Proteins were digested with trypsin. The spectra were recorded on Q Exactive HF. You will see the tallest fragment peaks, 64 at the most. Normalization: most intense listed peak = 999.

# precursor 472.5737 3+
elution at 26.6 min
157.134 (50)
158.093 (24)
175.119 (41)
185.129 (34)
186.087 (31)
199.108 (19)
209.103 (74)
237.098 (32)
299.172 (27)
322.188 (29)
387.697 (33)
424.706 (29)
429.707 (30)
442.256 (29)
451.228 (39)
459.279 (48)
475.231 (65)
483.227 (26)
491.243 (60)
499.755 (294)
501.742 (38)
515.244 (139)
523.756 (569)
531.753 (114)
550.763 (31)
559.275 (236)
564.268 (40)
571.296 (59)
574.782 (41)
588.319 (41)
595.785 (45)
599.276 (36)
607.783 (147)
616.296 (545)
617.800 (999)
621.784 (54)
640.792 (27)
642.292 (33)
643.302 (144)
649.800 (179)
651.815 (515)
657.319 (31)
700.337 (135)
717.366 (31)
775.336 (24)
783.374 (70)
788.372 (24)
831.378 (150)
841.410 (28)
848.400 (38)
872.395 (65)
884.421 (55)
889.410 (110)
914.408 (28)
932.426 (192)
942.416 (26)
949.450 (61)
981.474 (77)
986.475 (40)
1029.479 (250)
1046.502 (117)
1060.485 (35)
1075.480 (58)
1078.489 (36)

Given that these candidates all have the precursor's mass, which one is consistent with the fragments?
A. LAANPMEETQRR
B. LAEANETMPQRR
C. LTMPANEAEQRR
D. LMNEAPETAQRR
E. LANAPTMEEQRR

The answer is LANAPTMEEQRR, option E. Matching b and y ions: 9 for A, 5 for B, 4 for C, 3 for D and 15 for E.

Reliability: 0.99
Marked peaks: 157.13 (a2); 158.09 (y1-NH3); 175.12 (y1); 185.13 (b2); 186.09 (int(AN)); 199.11 (int(PT)); 299.17 (b3); 424.71 (y6++); 442.26 (y3-NH3); 459.28 (y3); 475.23 (y7++); 515.24 (y8-NH3++); 523.76 (y8++); 550.76 (y9-NH3++); 559.28 (y9++); 571.30 (y4-NH3); 588.32 (y4); 607.78 (y10-NH3++); 616.30 (y10++); 643.30 (y11-NH3++); 651.82 (y11++); 700.34 (y5-NH3); 717.37 (y5); 831.38 (y6-NH3); 848.40 (y6); 932.43 (y7-NH3); 949.45 (y7); 1029.48 (y8-NH3); 1046.50 (y8)